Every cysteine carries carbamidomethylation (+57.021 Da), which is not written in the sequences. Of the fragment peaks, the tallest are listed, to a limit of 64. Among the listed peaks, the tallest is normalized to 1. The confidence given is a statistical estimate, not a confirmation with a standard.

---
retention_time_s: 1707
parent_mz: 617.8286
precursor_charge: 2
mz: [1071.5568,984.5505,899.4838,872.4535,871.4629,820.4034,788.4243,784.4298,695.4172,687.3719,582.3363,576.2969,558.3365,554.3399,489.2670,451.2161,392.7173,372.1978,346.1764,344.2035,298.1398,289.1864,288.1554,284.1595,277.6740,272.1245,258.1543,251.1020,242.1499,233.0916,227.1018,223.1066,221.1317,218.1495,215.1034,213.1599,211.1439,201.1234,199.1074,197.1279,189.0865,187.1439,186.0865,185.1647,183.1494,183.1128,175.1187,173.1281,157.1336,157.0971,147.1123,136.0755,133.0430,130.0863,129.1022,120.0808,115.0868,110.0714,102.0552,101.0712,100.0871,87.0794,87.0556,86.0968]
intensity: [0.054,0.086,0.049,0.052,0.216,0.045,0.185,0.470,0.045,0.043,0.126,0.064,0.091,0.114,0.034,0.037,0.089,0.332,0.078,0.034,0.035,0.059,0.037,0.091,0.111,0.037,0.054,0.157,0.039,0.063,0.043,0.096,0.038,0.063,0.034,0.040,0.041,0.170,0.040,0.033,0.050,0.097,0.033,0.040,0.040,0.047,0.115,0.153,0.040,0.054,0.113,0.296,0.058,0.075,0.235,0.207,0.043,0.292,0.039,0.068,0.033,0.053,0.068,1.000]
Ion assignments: 175.1187: y1; 558.3365: y5; 687.3719: y6; 784.4298: y7; 392.7173: y7++; 871.4629: y8; 984.5505: y9; 251.1020: b2; 451.2161: b4; 233.0916: b2-H2O; 346.1764: b3-H2O; 223.1066: a2; 173.1281: internal-SL-CO; 183.1128: internal-SL-H2O; 199.1074: internal-PE-CO; 201.1234: internal-SL; 227.1018: internal-PE; 242.1499: internal-LQ; 288.1554: internal-SLS; 298.1398: internal-PEA; 86.0968: imm L/I; 101.0712: imm Q; 102.0552: imm E; 136.0755: imm Y
Best match: YSLSPEALQAR
Posterior probability: 0.99
PTMs: none | Molecular formula: C54H87N15O18 | Monoisotopic mass: 1233.6354 Da | Precursor mass error: +5.9 ppm | Intensity explained: 52% | Observed mass: 1233.643 Da | Stretches of unproven order: Y1-S2, A7-A10

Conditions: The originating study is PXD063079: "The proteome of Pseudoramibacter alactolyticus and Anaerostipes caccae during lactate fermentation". Species listed for the study: Anaerostipes caccae and Pseudoramibacter alactolyticus. The sample: material: cells; time: mid-exponential phase. Digestion enzyme: trypsin. Which instrument and fragmentation? Q Exactive and HCD.